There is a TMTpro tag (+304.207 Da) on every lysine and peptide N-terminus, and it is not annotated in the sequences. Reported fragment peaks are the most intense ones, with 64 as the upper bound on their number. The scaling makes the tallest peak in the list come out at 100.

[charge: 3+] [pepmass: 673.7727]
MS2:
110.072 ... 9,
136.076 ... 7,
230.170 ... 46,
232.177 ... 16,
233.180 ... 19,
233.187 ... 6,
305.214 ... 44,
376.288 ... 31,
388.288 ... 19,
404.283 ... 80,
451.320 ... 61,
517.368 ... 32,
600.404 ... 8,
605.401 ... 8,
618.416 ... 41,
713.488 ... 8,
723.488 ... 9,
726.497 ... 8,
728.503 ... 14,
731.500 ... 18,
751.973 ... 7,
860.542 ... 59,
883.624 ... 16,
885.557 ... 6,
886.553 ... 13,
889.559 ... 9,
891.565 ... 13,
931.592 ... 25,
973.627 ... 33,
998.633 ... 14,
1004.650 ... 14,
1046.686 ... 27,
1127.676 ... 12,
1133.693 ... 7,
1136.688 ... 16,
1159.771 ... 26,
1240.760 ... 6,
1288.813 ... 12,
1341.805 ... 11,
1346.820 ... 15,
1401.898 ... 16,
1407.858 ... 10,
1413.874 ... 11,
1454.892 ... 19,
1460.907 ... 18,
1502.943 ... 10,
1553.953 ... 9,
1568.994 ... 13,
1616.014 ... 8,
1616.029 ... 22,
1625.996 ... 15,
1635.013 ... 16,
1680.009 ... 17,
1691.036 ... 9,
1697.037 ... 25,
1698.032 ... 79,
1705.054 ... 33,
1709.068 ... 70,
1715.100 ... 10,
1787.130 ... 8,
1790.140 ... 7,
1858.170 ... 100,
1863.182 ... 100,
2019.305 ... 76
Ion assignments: 451.320 y1 +K, 883.624 y2 +K, 1046.686 y3 +Y, 1159.771 y4 +L, 1288.813 y5 +E, 1401.898 y6 +L, 1502.943 y7 +T, 751.973 y7²⁺, 1616.029 y8 +L, 404.283 b1 +V, 517.368 b2 +L, 618.416 b3 +T, 731.500 b4 +L, 860.542 b5 +E, 973.627 b6 +L, 1136.688 b7 +Y, 1568.994 b8 +K, 600.404 b3-H2O, 713.488 b4-H2O, 376.288 a1, 2019.305 prec, 136.076 imm Y, 305.214 tag ion
Call: VLTLELYKK
Reliability: confident, 99%
Modifications: only the fixed ones; Chemical formula: C77[13C]21H166N14[15N]6O23; Precursor error: +0.1 ppm; Explained intensity: 43%; Backbone bonds with an ion: 8 of 8; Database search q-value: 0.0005; From protein: Creatine kinase M-type (CKM, P06732); Protein positions: 33-41; Precursor neutral mass: 2018.296 Da; Residues whose order the peaks leave open: none

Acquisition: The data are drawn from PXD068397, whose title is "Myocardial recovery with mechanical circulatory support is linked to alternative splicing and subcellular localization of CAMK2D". Biological source: Homo sapiens. The proteins underwent trypsin digestion. The experiment used Q Exactive HF-X as its mass spectrometer. Processing: isotope clusters collapsed and converted to charge 1; other peaks left as measured.